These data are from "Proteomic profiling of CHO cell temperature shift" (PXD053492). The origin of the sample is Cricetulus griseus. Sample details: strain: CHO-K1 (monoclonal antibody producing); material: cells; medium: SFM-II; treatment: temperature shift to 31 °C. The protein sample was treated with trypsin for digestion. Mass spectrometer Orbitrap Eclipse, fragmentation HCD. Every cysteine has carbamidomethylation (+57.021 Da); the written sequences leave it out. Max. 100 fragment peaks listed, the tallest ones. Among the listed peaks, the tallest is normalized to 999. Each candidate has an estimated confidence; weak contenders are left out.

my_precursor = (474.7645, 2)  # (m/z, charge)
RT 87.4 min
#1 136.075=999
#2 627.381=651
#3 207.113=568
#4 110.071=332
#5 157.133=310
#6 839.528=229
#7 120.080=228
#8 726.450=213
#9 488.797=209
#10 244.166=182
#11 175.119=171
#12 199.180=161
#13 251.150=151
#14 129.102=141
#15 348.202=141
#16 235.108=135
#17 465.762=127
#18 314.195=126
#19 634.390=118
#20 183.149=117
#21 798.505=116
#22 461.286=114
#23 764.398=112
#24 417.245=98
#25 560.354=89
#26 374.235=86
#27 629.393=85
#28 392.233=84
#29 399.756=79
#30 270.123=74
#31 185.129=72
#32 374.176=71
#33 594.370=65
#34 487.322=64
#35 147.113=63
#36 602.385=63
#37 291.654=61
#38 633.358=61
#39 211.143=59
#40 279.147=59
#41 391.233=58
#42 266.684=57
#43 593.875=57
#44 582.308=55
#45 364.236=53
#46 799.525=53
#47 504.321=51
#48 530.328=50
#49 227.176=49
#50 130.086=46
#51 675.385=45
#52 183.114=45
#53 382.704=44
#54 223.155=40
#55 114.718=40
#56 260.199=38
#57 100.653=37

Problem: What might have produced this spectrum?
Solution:
1. ALMELFPK	very high

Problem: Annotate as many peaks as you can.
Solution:
157.13  a2
120.08  immonium F
244.17  y2
129.10  y1-H2O
465.76  prec-H2O++
764.40  y6
185.13  b2
147.11  y1
633.36  y5
391.23  y3
504.32  y4
130.09  y1-NH3
382.70  y6++
Likely also present: YAPLHLVPLIER, 3+, precursor 474.28. Ions: y1 175.12, b2 235.11, y3 417.25, y4 530.33, b5 582.31, y5 627.38, y6 726.45